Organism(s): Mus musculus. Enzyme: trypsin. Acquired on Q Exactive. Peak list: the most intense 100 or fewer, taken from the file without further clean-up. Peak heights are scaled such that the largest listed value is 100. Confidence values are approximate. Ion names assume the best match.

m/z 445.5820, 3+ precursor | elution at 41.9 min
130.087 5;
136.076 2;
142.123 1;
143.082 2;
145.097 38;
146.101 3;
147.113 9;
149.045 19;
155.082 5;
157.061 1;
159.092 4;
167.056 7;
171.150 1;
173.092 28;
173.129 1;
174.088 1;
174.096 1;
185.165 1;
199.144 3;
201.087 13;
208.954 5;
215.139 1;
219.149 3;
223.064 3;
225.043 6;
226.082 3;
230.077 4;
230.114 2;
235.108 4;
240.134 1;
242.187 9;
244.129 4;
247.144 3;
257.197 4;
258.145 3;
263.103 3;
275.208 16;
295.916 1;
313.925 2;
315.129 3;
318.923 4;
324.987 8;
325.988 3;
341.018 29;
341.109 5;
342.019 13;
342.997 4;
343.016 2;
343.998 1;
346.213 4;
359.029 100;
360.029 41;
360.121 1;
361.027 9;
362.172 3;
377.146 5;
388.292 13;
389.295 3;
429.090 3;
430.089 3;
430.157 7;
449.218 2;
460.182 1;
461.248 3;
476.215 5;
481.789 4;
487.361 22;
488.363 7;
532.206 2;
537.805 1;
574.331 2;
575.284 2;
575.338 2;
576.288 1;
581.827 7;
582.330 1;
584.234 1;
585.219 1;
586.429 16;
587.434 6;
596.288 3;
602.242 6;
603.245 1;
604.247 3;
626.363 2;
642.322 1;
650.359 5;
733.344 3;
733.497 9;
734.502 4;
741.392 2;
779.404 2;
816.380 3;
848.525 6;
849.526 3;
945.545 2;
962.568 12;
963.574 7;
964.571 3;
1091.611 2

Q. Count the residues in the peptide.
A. Number of residues: 12.

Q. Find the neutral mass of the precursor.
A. The expression (m/z − 1.00728) × 3 evaluates to 1333.724 Da.

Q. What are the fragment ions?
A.
147.113: y1
275.208: y2
388.292: y3
487.361: y4
586.429: y5
733.497: y6
848.525: y7
962.568: y8
481.789: y8++
1091.611: y9
581.827: y10++
173.092: b2
244.129: b3
602.242: b6
130.087: y1-NH3
257.197: y2-H2O
945.545: y8-NH3
155.082: b2-H2O
584.234: b6-H2O
585.219: b6-NH3
145.097: a2
315.129: internal AEN
346.213: internal FVV
362.172: internal DFV
377.146: internal NDF
430.157: internal AEND
476.215: internal NDFV
146.101: a2 M+1
174.096: b2 M+1
389.295: y3 M+1
488.363: y4 M+1
582.330: y10++ M+1
587.434: y5 M+1
603.245: b6 M+1
734.502: y6 M+1
849.526: y7 M+1
963.574: y8 M+1
964.571: y8 M+2

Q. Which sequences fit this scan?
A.
#1 TAAENDFVVLKK: 99%

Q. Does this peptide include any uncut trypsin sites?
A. Count: 1. Location: after K11.

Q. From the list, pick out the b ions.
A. b2, b3 and b6.

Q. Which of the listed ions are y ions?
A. y1, y2, y3, y4, y5, y6, y7, y8, y9 and y10.

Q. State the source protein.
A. Keratin, type II cytoskeletal 4 (Krt4, P07744), residues 244 to 255.